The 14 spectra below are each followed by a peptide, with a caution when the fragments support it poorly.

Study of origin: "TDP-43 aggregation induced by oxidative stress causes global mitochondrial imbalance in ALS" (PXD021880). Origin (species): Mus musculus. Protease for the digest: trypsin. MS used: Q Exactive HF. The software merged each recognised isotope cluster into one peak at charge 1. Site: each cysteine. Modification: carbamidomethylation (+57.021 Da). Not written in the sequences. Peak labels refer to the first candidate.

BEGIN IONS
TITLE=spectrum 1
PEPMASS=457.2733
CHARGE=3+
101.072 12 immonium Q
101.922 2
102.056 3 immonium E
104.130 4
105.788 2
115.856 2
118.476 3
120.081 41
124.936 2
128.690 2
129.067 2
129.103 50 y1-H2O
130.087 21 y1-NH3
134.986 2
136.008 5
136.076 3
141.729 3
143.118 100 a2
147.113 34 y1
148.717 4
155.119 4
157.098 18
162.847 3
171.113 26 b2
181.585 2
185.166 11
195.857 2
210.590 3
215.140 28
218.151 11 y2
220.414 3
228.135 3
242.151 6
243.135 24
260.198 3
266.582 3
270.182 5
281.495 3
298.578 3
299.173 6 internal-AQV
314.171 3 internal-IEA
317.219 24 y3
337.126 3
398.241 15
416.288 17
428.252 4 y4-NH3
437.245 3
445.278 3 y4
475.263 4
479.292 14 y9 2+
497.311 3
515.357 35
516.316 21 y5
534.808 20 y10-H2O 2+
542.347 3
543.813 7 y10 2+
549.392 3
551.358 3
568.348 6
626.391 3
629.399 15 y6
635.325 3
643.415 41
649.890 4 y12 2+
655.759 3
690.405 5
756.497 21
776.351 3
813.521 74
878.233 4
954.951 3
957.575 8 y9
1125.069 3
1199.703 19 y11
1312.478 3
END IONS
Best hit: AVIEAEKIAQVAK
Confidence: high, 99%
Precursor error: +0.3 ppm
Taxon: Mus musculus

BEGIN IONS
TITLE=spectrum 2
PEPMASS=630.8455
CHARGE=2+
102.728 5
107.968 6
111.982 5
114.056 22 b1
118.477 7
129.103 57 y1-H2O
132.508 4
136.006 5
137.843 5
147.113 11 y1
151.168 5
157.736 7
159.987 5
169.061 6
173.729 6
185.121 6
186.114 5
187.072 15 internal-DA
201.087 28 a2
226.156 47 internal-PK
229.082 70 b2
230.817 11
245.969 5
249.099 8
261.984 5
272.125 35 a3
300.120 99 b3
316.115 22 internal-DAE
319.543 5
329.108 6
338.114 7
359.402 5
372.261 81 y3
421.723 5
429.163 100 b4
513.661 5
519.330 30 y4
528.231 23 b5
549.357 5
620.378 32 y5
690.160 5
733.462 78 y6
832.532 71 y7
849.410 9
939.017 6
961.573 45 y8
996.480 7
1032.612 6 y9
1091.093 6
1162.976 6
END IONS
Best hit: [Acetyl]-ADAEVITFPKK
Confidence: high, 99%
Precursor error: +0.2 ppm
Taxon: Mus musculus

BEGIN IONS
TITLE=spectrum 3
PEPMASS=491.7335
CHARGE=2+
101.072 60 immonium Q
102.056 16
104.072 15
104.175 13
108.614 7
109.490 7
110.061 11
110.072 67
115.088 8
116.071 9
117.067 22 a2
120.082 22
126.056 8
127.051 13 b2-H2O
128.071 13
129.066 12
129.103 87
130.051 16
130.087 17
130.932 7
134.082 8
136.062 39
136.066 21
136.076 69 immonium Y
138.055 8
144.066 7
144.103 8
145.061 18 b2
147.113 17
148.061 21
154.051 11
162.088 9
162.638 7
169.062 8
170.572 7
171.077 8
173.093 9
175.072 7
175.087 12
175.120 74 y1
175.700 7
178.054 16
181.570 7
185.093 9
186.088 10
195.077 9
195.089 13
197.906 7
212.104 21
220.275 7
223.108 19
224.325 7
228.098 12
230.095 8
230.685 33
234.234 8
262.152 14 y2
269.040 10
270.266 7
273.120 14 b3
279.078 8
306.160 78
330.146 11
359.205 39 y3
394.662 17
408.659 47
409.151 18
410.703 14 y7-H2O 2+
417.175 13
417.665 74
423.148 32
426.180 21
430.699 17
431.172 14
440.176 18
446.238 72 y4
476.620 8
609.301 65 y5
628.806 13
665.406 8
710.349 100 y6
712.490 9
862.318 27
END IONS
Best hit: SGQTYSPSR
Confidence: high, 99%
Precursor error: +0.9 ppm
Taxon: Mus musculus

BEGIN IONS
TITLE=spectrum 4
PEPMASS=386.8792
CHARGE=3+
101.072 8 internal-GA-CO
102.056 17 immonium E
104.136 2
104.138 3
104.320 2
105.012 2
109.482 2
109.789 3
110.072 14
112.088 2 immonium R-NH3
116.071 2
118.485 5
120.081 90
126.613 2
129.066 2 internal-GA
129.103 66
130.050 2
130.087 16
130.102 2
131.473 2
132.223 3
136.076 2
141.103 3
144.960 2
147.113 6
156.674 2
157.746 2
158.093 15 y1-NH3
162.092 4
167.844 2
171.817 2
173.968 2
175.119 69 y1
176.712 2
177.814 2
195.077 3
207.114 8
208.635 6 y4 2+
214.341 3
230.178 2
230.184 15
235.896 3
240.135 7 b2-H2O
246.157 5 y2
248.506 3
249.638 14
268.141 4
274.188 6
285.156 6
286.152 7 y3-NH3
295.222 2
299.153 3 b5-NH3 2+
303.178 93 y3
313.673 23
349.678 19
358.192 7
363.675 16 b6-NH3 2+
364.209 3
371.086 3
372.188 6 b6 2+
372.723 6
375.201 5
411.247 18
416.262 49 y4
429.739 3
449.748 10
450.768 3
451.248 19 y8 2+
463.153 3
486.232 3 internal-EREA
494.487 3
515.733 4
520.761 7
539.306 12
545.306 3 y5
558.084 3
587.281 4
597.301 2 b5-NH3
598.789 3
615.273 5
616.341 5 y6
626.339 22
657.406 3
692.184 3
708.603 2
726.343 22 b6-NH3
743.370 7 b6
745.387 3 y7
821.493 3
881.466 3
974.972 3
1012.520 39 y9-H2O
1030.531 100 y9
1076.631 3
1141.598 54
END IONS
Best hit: KEREAELGAR
Confidence: high, 99%
Precursor error: +0.4 ppm
Taxon: Mus musculus

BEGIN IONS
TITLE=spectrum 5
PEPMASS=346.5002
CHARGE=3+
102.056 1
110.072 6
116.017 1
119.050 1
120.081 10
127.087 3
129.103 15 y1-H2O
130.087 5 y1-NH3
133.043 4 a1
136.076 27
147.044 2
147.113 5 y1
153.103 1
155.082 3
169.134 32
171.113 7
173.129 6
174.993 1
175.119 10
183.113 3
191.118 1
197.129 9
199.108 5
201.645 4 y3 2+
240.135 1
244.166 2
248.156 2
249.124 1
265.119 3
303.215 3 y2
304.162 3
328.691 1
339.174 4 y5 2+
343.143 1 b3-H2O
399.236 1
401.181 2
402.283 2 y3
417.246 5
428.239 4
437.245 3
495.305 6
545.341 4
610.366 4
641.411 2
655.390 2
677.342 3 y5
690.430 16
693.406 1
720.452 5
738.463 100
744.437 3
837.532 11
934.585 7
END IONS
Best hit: CSICDVRK
Confidence: fairly high, 90%
Precursor error: -0.6 ppm
Taxon: Mus musculus

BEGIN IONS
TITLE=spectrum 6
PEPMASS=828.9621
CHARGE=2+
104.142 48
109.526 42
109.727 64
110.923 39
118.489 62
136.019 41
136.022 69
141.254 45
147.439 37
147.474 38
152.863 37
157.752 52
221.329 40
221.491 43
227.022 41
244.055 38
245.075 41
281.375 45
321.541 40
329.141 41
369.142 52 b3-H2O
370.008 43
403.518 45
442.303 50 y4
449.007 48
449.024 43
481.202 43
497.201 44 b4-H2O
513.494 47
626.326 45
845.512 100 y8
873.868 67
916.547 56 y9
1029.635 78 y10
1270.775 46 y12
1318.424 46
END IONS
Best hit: EEQQLLASTSKPVVK
Confidence: fairly high, 90%
Precursor error: +0.1 ppm
Taxon: Mus musculus

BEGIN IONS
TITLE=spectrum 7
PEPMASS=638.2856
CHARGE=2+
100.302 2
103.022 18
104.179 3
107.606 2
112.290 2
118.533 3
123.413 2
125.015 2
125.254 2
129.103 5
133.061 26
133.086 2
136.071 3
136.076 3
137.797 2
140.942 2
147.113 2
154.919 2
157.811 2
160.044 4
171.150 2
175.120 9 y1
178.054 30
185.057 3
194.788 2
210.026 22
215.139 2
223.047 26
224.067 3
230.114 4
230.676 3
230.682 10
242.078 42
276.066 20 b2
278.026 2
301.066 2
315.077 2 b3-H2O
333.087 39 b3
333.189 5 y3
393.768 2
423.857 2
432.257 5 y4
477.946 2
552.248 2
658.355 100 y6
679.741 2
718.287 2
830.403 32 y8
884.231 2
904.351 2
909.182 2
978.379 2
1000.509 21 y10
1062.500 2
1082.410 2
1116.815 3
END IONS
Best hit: DCGLGDPEVASR
Confidence: high, 99%
Precursor error: +0.4 ppm

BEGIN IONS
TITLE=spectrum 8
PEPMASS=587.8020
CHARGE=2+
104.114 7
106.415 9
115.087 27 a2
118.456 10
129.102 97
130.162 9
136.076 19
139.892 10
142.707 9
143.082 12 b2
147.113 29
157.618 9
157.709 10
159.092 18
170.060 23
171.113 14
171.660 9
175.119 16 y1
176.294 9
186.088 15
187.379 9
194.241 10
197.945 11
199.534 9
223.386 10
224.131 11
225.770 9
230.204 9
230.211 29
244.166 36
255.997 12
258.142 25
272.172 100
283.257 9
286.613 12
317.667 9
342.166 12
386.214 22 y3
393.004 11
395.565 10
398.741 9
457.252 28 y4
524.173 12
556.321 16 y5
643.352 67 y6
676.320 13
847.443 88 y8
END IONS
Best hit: AAGQGFSVAPNR
Confidence: high, 99%
Precursor error: +0.3 ppm
Taxon: Mus musculus

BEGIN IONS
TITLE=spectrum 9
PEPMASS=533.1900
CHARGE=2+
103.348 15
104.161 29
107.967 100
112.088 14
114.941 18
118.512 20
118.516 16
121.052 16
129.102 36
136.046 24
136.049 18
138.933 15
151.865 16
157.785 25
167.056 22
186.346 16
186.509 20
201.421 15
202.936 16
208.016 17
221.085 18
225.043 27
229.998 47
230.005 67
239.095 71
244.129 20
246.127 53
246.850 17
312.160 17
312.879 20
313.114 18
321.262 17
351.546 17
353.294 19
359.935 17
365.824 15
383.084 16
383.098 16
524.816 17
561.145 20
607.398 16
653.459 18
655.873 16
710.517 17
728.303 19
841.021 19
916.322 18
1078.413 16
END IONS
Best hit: no confident match

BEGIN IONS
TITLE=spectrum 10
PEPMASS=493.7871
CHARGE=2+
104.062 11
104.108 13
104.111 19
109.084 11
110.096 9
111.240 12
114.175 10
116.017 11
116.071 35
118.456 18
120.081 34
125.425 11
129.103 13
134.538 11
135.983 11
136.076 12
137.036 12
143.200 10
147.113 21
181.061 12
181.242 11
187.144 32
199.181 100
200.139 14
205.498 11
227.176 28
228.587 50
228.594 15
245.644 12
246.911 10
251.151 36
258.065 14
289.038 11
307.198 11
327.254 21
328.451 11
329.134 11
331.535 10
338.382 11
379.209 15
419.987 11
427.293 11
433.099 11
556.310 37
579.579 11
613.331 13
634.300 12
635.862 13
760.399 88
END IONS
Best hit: not identified

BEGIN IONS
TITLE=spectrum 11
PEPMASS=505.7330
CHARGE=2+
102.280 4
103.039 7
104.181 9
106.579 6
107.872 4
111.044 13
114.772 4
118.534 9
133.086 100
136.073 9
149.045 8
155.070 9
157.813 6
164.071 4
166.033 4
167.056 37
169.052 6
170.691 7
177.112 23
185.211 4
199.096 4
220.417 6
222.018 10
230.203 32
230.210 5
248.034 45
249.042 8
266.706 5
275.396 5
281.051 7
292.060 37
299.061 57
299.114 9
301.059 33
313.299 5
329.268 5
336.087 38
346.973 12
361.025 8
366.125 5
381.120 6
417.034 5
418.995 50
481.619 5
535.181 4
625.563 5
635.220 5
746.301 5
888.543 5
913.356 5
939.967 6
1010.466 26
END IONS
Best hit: unassigned

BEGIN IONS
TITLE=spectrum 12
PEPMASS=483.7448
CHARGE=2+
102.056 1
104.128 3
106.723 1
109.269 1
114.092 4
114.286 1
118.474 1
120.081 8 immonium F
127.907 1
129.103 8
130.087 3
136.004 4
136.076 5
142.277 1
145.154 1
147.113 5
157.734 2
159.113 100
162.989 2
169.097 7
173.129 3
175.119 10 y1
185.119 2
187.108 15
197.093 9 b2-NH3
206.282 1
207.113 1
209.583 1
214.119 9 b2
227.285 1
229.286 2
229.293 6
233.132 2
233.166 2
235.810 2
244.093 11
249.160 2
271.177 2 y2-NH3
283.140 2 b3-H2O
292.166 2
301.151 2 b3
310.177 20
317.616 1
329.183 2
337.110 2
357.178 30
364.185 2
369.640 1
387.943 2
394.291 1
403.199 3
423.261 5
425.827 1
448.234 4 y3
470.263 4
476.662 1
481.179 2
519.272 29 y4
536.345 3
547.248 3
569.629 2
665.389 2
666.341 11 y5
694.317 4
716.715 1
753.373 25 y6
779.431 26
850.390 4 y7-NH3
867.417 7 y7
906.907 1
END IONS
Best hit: VNSFACLR
Confidence: fairly high, 95%
Precursor error: -0.2 ppm
Taxon: Mus musculus

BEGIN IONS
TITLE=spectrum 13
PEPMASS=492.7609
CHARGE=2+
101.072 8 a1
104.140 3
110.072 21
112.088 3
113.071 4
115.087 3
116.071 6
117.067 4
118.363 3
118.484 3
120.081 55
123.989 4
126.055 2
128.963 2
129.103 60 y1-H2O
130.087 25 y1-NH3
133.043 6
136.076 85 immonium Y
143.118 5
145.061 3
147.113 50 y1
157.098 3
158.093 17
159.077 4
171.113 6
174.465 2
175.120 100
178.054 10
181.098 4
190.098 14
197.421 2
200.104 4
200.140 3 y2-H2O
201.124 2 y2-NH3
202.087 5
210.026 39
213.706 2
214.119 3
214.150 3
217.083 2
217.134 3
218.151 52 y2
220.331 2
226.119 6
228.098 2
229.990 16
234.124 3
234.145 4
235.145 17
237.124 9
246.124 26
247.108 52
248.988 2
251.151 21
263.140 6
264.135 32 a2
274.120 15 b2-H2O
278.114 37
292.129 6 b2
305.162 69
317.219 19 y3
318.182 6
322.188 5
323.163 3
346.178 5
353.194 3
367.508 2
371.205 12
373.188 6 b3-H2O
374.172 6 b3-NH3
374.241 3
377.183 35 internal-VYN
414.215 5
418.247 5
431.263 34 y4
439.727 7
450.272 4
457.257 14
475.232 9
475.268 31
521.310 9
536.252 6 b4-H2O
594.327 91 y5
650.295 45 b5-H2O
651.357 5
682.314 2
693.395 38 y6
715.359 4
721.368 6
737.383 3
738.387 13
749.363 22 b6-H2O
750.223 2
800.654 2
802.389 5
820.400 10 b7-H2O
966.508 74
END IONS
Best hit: QYVYNVAK
Confidence: high, 98%
Precursor error: -0.4 ppm
Taxon: Mus musculus

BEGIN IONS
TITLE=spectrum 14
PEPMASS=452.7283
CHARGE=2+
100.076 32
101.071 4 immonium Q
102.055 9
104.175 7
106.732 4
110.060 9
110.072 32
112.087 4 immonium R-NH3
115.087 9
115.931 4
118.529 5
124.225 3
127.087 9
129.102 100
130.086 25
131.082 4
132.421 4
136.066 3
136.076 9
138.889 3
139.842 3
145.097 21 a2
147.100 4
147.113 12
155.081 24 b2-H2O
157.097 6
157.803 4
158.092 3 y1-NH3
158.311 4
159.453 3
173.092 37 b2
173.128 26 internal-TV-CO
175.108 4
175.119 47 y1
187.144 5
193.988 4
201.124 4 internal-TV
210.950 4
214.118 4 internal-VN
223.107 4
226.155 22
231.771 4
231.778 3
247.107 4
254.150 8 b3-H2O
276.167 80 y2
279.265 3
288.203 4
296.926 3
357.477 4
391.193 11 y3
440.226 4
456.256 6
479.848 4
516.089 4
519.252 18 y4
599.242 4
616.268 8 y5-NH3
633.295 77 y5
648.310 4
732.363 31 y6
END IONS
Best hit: ATVNQDTR
Confidence: high, 98%
Precursor error: +1.1 ppm
Taxon: Mus musculus